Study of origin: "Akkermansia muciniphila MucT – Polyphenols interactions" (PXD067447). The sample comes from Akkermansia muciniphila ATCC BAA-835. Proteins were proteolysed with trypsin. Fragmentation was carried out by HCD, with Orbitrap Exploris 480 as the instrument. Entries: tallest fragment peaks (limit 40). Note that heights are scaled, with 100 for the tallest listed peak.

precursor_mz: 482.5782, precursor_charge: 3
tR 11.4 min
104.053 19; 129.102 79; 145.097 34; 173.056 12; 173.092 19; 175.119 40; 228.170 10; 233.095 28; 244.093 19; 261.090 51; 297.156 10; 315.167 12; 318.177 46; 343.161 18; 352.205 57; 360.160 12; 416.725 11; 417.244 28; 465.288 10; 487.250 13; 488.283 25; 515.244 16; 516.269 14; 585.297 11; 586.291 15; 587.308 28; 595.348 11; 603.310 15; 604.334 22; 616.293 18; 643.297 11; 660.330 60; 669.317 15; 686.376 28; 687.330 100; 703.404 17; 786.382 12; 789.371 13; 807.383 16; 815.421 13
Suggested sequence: TADKAEAVGDAVKNG
Certainty: 0.99
Modifications: none
Molecular formula: C59H100N18O24
Marked peaks: 145.10 a2, 173.06 y2-NH3, 173.09 b2, 228.17 int. VK, 244.09 int. GDA, 315.17 int. ADK, 318.18 y3, 343.16 int. AVGD, 417.24 y4, 487.25 b5, 488.28 y5, 515.24 b11++, 585.30 y6-H2O, 603.31 y6, 616.29 b6, 643.30 y7-NH3, 660.33 y7, 669.32 b7-H2O, 687.33 b7